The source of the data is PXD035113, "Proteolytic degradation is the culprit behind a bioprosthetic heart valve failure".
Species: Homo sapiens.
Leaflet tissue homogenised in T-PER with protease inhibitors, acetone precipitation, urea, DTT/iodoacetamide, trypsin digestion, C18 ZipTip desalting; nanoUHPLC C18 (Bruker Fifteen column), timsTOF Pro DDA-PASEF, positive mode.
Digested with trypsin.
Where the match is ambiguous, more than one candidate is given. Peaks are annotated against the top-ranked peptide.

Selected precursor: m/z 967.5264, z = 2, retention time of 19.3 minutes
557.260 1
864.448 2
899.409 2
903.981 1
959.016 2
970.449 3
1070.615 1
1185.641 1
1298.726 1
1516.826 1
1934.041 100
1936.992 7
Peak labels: 1070.615 -> y10; 1185.641 -> y11 +D; 1298.726 -> y12 +L; 864.448 -> b7; 1516.826 -> y14-H2O; 959.016 -> prec-NH3++; 1934.041 -> prec
Candidates:
1) NVWVHLDGPGVTRPMKK, low